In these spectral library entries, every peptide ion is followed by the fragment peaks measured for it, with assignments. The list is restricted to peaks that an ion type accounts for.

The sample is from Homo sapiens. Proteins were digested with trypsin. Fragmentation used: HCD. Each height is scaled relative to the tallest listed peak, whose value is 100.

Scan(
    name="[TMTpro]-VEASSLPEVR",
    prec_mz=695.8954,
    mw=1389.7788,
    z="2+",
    peaks={
    274.187: (100, "y2"),
    175.119: (72, "y1"),
    858.465: (42, "y8"),
    483.255: (41, "y4-NH3"),
    987.508: (38, "y9"),
    778.426: (38, "b5"),
    500.282: (29, "y4"),
    891.510: (29, "b6"),
    404.284: (27, "b1"),
    760.416: (24, "b5-H2O"),
    227.102: (21, "int PE"),
    533.326: (19, "b2"),
    376.288: (17, "a1"),
    873.498: (15, "b6-H2O"),
    257.160: (15, "y2-NH3"),
    691.395: (13, "b4"),
    1117.604: (13, "b8"),
    604.361: (13, "b3"),
    305.215: (12, "intact tag"),
    326.170: (11, "int PEV"),
    787.428: (10, "y7"),
    158.092: (10, "y1-NH3"),
    863.514: (9, "a6"),
    700.399: (9, "y6"),
    613.366: (9, "y5"),
    199.108: (7, "int PE-CO"),
    673.385: (5, "b4-H2O"),
    686.890: (4, "precursor-H2O^2"),
    112.087: (4, "immonium R-NH3")
}
)
P(correct): 0.99

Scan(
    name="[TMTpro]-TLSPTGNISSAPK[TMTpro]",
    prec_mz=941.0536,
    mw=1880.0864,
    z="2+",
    peaks={
    548.375: (100, "y2"),
    606.380: (44, "b3"),
    519.348: (24, "b2"),
    406.264: (23, "b1"),
    793.475: (23, "y5"),
    975.545: (23, "b7"),
    619.411: (18, "y3"),
    1333.730: (14, "b11"),
    451.322: (13, "y1"),
    1088.630: (13, "b8"),
    706.444: (12, "y4"),
    1275.725: (12, "y10"),
    305.216: (12, "intact tag"),
    1262.695: (9, "b10"),
    1175.663: (9, "b9"),
    578.385: (8, "a3"),
    804.481: (8, "b5"),
    1244.684: (8, "b10-H2O"),
    1315.718: (6, "b11-H2O"),
    491.355: (6, "a2"),
    861.500: (6, "b6"),
    588.370: (6, "b3-H2O"),
    370.172: (5, "int PTGN"),
    1077.631: (5, "y8"),
    1362.752: (5, "y11"),
    906.560: (5, "y6"),
    947.549: (5, "a7"),
    1305.729: (4, "a11"),
    570.288: (4, "int PTGNIS"),
    1060.632: (4, "a8"),
    501.339: (4, "b2-H2O"),
    378.269: (3, "a1"),
    932.049: (3, "precursor-H2O^2"),
    1157.646: (3, "b9-H2O"),
    483.256: (3, "int PTGNI"),
    1020.603: (3, "y7"),
    638.366: (3, "y10^2"),
    1475.837: (3, "y12")
}
)
P(correct): 0.99

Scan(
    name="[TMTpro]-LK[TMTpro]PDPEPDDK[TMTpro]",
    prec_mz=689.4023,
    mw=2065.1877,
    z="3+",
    peaks={
    531.844: (100, "b4^2"),
    778.425: (76, "y4"),
    1004.520: (76, "y6"),
    451.320: (40, "y1"),
    566.346: (26, "y2"),
    305.215: (26, "intact tag"),
    418.299: (26, "b1"),
    425.804: (18, "b2^2"),
    1062.679: (16, "b4"),
    1216.598: (15, "y8"),
    645.390: (14, "int K[TMTpro]PD"),
    644.891: (13, "b6^2"),
    850.600: (13, "b2"),
    390.303: (9, "a1"),
    681.374: (8, "y3"),
    227.102: (5, "int PE"),
    986.507: (5, "y6-H2O"),
    389.716: (5, "y4^2"),
    1288.769: (4, "b6"),
    907.465: (4, "y5"),
    199.107: (4, "int PE-CO"),
    889.455: (3, "y5-H2O"),
    824.956: (3, "y9^2")
}
)
P(correct): 0.99

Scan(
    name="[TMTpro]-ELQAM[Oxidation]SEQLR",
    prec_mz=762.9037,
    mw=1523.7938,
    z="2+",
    peaks={
    730.904: (100, "precursor-CH4SO^2"),
    175.119: (14, "y1"),
    434.257: (13, "b1"),
    1027.549: (13, "y9-CH4SO"),
    675.400: (11, "b3"),
    416.261: (9, "y3"),
    746.438: (8, "b4"),
    547.342: (7, "b2"),
    632.334: (7, "y5"),
    545.302: (6, "y4"),
    914.466: (5, "y8-CH4SO"),
    786.408: (5, "y7-CH4SO"),
    305.214: (5, "intact tag"),
    406.263: (5, "a1"),
    647.406: (5, "a3"),
    829.474: (4, "b5-CH4SO"),
    1045.553: (3, "b7-CH4SO"),
    893.473: (3, "b5"),
    158.092: (3, "y1-NH3"),
    271.176: (3, "y2-NH3"),
    715.371: (3, "y6-CH4SO")
}
)
P(correct): 0.99